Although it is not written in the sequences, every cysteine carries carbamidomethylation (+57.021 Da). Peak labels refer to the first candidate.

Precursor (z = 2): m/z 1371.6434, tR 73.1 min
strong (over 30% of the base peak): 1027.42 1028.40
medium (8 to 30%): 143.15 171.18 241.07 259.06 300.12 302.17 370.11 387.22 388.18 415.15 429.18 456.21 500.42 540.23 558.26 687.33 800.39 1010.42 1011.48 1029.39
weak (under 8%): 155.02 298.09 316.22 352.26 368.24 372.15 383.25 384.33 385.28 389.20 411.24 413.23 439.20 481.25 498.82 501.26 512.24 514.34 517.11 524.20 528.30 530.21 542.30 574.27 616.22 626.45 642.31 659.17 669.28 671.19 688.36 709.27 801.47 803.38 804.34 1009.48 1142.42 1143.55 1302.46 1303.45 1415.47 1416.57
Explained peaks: 143.15 [a(2)]; 171.18 [b(2)]; 300.12 [b(3)]; 302.17 [y(3)-NH3]; 411.24 [b(4)-H2O]; 429.18 [b(4)]; 439.20 [y(4)-NH3]; 456.21 [y(4)]; 530.21 [a(5)]; 540.23 [b(5)-H2O]; 558.26 [b(5)]; 616.22 [y(5)]; 669.28 [b(6)-H2O]; 687.33 [b(6)]; 688.36 [b(6) iso1]; 800.39 [b(7)]; 801.47 [b(7) iso1]; 1009.48 [y(9)-H2O]; 1010.42 [b(9) or y(9)-NH3]; 1027.42 [y(9)]; 1028.40 [y(9) iso1]; 1142.42 [y(10)]; 1143.55 [y(10) iso1]; 1302.46 [y(11)]; 1303.45 [y(11) iso1]; 1415.47 [y(12)]; 1416.57 [y(12) iso1]
Candidate peptides: {"GIEEEEILPGFILCDPSNLCHSGR": "almost certain, 99%"}
Modifications: only the fixed ones
Monoisotopic mass: 2741.2789 Da
Intensity explained: 59%
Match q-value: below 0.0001
Species: Homo sapiens
Residues the ladder does not order: G1-I2, L8-I12, P16-L19, H21-R24

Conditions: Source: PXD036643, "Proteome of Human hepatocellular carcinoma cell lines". This one is from Homo sapiens. Cells lysed in T-PER with sonication, FASP trypsin digestion, high-pH reversed-phase tip fractionation into six fractions; nanoLC C18 80-min gradient on Orbitrap Fusion Lumos, DDA with HCD and ion-trap MS2. The sample: run type: fraction series; strain: HCCLM3; material: cultured cells; health: hepatocellular carcinoma; medium: DMEM with 10% fetal bovine serum; extract: whole-cell lysate tryptic peptides, high-pH reversed-phase fractionated; fraction: 4. The peptides come from proteins digested with trypsin. Fragmentation used: HCD. MS2 resolution: low (0.5 m/z tolerance).